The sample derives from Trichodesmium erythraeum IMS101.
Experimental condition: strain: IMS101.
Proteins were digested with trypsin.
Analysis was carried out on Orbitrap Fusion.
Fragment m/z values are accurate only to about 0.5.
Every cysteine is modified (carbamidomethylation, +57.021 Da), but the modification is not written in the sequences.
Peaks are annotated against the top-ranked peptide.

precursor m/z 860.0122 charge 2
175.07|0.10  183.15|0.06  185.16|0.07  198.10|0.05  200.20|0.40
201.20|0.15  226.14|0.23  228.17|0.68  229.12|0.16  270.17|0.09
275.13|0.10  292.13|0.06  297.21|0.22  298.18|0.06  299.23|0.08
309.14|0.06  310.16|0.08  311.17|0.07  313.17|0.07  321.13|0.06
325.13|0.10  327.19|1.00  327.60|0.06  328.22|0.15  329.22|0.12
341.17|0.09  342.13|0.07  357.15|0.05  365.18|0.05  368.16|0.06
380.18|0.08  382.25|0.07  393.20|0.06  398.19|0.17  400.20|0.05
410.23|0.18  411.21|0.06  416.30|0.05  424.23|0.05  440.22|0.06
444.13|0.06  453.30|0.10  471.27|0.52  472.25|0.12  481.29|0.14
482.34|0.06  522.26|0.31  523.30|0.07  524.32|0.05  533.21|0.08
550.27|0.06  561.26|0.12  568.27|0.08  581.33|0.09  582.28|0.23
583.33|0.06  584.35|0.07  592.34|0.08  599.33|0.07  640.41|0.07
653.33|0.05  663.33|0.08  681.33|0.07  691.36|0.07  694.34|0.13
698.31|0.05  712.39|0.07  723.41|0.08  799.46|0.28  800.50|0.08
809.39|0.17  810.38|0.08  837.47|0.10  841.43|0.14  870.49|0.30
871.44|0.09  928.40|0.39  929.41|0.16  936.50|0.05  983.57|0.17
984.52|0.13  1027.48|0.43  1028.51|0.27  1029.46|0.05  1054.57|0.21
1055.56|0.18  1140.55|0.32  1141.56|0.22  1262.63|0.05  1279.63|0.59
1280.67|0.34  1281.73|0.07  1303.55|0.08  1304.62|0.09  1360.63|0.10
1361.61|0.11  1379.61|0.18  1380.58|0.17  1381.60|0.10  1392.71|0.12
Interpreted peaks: 275.13 = y3 +GAK | 471.27 = y5 +PV | 599.33 = y6 +Q | 712.39 = y7 +L | 799.46 = y8 +S | 400.20 = y8²⁺ | 870.49 = y9 +A | 983.57 = y10 +L | 1054.57 = y11 +A | 1279.63 = y13 +PQ | 640.41 = y13²⁺ | 1392.71 = y14 +L | 228.17 = b2 +NL | 327.19 = b3 +V | 440.22 = b4 +L | 357.15 = y4-NH3 | 453.30 = y5-H2O | 581.33 = y6-H2O | 582.28 = y6-NH3 | 694.34 = y7-H2O | 1262.63 = y13-NH3 | 309.14 = b3-H2O | 310.16 = b3-NH3 | 200.20 = a2 | 299.23 = a3 | 472.25 = y5 isotope | 583.33 = y6-NH3 isotope | 800.50 = y8 isotope | 871.44 = y9 isotope | 984.52 = y10 isotope | 1280.67 = y13 isotope
Matches:
1) NLVLPQALASLQPVGAK 99%
Modified residues: none; Mass error: +0.5 ppm; Cleavages seen: 11 of 16; Protein's organism: Trichodesmium erythraeum